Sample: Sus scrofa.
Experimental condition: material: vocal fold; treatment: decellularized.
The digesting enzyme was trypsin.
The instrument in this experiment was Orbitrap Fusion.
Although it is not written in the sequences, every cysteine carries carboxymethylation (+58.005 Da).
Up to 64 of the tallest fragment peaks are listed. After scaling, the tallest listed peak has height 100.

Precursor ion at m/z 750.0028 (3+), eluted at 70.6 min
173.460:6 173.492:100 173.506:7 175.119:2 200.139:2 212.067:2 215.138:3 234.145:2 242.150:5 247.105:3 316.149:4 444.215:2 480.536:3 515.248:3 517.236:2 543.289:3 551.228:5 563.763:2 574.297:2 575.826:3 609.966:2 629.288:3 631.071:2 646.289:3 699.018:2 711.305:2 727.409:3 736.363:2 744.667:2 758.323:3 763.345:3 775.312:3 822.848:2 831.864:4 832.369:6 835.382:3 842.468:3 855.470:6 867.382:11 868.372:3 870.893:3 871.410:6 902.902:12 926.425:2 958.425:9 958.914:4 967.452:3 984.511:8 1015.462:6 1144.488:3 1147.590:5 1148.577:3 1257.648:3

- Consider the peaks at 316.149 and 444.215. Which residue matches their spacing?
  The difference is 128.066, which corresponds to glutamine (Q), residue mass 128.059.

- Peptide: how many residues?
  Residue count: 20.

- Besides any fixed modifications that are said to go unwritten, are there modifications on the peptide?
  Yes, oxidation on M10.

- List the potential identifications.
  - SDLQAALEEM(ox)EGSLEHEESK (near certain, 99%)

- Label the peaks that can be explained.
  y2 at 234.145 | b3 at 316.149 | b4 at 444.215 | b5 at 515.248 | y10-H2O²⁺ at 563.763 | y5 at 629.288 | y11²⁺ at 646.289 | y6 at 758.323 | y13²⁺ at 775.312 | y14-H2O²⁺ at 822.848 | y14²⁺ at 831.864 | y14²⁺ M+1 at 832.369 | y15-CH4SO²⁺ at 835.382 | y15²⁺ at 867.382 | y7 at 871.410 | y16²⁺ at 902.902 | y17-NH3²⁺ at 958.425 | y9 at 1015.462

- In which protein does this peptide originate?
  Myosin-13 (MYH13, A0A4X1SGN4), residues 1537 to 1556; the same sequence is also encoded elsewhere (other genes: 3).

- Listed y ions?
  y2, y5, y6, y7, y9, y11, y13, y14, y15 and y16.

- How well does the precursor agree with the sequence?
  We calculate m/z 750.0022, so the error is +0.7 ppm.